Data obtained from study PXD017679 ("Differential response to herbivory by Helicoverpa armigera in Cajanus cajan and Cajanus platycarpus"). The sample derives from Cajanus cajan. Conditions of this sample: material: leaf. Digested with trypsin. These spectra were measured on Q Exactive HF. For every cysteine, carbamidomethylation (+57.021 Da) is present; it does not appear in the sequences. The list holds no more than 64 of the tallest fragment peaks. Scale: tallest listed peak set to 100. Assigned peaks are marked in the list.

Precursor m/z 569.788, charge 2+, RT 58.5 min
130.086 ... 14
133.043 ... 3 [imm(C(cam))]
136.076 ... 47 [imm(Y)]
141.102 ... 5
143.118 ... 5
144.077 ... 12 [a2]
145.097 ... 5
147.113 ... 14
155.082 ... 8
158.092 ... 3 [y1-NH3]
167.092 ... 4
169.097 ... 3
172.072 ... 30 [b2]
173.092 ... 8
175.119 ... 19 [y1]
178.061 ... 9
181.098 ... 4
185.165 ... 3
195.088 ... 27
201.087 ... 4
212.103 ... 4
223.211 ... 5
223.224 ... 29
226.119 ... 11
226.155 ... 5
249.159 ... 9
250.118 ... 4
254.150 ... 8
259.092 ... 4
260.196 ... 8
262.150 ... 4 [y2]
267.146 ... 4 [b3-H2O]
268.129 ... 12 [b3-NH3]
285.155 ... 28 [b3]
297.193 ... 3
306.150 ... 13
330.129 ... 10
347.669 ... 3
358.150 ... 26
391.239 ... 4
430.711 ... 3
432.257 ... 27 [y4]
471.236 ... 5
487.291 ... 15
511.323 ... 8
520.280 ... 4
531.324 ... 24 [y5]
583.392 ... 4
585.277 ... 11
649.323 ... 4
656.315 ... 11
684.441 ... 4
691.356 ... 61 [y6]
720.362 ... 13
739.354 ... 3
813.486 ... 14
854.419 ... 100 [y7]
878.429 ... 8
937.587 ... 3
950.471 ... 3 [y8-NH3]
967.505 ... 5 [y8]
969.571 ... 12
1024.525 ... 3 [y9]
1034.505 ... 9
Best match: NGLYCVGLSR (0.99)
Modifications: only the fixed ones | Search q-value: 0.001 | Specificity: one end was not made by the enzyme | Residues whose order the peaks leave open: G7-L8